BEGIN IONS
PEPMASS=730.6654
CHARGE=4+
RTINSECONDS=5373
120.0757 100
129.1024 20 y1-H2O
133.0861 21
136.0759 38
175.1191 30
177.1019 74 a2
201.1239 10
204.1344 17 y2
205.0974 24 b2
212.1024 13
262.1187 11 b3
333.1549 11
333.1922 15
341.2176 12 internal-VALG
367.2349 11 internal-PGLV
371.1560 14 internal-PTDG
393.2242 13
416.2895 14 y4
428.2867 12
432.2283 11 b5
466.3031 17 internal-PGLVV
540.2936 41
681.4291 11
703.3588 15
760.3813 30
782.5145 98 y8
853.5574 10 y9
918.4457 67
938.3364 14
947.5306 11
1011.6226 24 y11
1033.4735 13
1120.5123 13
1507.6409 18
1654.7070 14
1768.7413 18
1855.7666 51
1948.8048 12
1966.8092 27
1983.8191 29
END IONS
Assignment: FGGVAPTTS(-h2o)VALGTALPTDGIGTAPGLVVIGK, 5% / FGGVAPTTSVALGTALPTD(-h2o)GIGTAPGLVVIGK, 5% / FGGVAPTTSVALGTALPT(-h2o)DGIGTAPGLVVIGK, 5% / FGGVAPTTSVALGT(-h2o)ALPTDGIGTAPGLVVIGK, 5% / something unlisted, 80%
Positional isomers that this scan does not fully resolve.

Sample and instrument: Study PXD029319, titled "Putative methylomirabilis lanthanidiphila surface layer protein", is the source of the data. Taxon: Candidatus Methylomirabilis lanthanidiphila. Sample details: material: enriched S-layer patches from bioreactor enrichment culture; medium: nitrite mineral medium with methane; extract: S-layer enrichment (SDS boiling, ultracentrifugation). Cleavage enzyme: trypsin. Spectra were acquired on Q Exactive.